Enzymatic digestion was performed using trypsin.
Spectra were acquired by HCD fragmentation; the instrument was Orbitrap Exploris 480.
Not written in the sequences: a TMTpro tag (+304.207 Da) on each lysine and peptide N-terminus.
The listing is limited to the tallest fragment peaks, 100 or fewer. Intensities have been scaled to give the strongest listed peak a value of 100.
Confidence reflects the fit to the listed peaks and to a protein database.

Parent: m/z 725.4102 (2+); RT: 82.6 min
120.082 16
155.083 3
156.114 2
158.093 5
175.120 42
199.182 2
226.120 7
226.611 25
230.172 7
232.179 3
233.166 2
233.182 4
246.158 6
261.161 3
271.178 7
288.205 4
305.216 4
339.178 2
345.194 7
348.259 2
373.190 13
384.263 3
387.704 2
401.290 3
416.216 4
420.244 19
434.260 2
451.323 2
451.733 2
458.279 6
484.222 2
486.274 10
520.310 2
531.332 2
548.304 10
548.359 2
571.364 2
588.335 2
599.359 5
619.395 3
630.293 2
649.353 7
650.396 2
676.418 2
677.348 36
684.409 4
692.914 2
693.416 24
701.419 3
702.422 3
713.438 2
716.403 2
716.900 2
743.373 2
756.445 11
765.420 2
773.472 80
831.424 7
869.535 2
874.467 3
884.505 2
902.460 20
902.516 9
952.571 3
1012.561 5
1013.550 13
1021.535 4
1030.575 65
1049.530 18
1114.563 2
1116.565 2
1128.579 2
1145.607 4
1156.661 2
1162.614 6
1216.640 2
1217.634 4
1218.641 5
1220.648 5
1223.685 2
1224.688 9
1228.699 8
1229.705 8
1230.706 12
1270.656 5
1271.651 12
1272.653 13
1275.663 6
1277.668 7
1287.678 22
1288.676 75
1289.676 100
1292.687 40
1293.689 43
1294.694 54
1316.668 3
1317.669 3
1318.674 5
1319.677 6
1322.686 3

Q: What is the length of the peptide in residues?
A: It contains 10 residues.

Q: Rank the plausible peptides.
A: DQEPGAFIIR
Estimated probability: 0.99

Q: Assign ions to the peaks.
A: immonium F (120.082), y(1)-17 (158.093), y(1) (175.120), int. PGA (226.120), y(2)-17 (271.178), y(2) (288.205), tag ion (305.216), int. PGAF (373.190), y(3)-17 (384.263), y(3) (401.290), b(1) (420.244), int. PGAFI (486.274), a(2) (520.310), y(4)-17 (531.332), b(2) (548.304), y(4) (548.359), int. PGAFII (599.359), y(5) (619.395), a(3) (649.353), y(6) (676.418), b(3) (677.348), parent-18^2 (716.403), parent-17^2 (716.900), y(7)-17 (756.445), y(7) (773.472), b(5) (831.424), a(6) (874.467), y(8)-18 (884.505), b(6) (902.460), y(8) (902.516), y(9)-18 (1012.561), y(9)-17 (1013.550), a(7) (1021.535), y(9) (1030.575), b(7) (1049.530), b(8) (1162.614)

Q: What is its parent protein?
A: Tensin-1 (Tns1, E9Q0S6), residues 1632 to 1641.